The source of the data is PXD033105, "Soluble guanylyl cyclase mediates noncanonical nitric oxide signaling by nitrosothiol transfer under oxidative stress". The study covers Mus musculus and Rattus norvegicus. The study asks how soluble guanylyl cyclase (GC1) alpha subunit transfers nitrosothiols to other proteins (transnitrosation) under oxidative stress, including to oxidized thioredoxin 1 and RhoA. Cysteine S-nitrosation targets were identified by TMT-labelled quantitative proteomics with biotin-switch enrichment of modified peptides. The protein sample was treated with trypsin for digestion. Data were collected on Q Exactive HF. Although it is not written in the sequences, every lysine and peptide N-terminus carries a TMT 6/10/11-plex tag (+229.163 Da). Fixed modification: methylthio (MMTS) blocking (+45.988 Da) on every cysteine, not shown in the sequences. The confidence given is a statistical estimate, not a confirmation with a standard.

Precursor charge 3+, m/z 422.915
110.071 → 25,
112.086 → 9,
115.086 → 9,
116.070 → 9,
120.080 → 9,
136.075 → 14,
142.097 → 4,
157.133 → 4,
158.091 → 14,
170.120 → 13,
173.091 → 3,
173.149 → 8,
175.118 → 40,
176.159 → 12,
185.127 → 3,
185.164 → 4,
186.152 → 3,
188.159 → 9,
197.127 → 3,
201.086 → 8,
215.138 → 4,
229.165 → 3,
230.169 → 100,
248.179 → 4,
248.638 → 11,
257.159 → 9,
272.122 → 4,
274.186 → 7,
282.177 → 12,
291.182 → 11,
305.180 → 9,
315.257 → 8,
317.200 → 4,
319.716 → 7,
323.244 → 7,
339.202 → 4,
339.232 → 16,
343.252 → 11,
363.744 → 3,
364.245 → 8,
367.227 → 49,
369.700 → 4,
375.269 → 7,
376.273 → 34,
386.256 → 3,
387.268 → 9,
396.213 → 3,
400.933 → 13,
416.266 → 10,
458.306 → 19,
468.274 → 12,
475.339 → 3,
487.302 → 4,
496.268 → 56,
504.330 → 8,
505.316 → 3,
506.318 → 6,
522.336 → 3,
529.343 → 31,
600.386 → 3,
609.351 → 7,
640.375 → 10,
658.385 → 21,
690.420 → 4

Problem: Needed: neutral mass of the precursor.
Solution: 1265.723 Da. Working: subtract the proton mass 1.00728 from the m/z, then multiply by 3.

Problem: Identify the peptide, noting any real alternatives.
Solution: HEIEAAIVR - near certain

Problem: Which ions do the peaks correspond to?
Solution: H immonium 110.071, R-NH3 immonium 112.086, int. AI-CO 157.133, y1-NH3 158.091, int. EA-CO 173.091, y1 175.118, int. AI 185.127, int. EA 201.086, cleaved tag 230.169, b2++ 248.638, y2-NH3 257.159, int. EAA 272.122, y2 274.186, b3++ 305.180, a1 339.232, b1 367.227, b4++ 369.700, y3 387.268, b5-H2O++ 396.213, y4 458.306, a2 468.274, b2 496.268, y5 529.343, b3 609.351, y6-H2O 640.375, y6 658.385

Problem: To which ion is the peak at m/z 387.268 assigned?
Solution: m/z 387.268 is due to y3, that is, the last 3 residues (IVR), charge 1+.